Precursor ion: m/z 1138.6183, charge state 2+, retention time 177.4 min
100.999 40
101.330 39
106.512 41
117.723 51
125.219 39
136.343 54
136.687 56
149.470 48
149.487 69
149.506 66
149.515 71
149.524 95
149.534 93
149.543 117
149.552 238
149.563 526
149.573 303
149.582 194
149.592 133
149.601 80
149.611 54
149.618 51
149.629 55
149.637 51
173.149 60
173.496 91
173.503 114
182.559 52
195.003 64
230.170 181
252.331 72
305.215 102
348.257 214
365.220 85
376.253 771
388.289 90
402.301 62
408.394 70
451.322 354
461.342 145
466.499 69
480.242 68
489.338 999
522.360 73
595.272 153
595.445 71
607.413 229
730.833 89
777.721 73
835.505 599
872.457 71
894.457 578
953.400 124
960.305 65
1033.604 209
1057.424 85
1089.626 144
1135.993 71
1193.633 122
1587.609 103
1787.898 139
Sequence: [TMTpro]-ALPPVADDC[Carbamidomethyl]PTPMGVK[TMTpro] - 0.90
Modifications: a TMTpro tag on the N-terminus, carbamidomethylation on C9 and a TMTpro tag on K16; Chemical formula: C88[13C]14H168N20[15N]4O29S2; Calculated monoisotopic mass: 2275.2202 Da; Bonds covered: 7 of 15; Source protein: Prostaglandin G/H synthase 2 (Ptgs2, Q05769); Residues: 137-152; Measured neutral mass: 2275.222 Da; Residues the ladder does not order: P3-D8, P10-T11, P12-M13, G14-V15
What each peak is:
- y1, 451.322
- y3, 607.413
- y5, 835.505
- y7, 1033.604
- y8, 1193.633
- y14, 1787.898
- y14^2+, 894.457
- b1, 376.253
- b2, 489.338
- a1, 348.257
- a2, 461.342
- int PPVA, 365.220
- int PPVADD, 595.272
- cleaved tag, 305.215

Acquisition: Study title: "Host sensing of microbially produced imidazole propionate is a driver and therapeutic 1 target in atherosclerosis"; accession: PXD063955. The biological source of the sample is Mus musculus. Proteolysis: trypsin. Instrument: Orbitrap Fusion (fragmentation by HCD).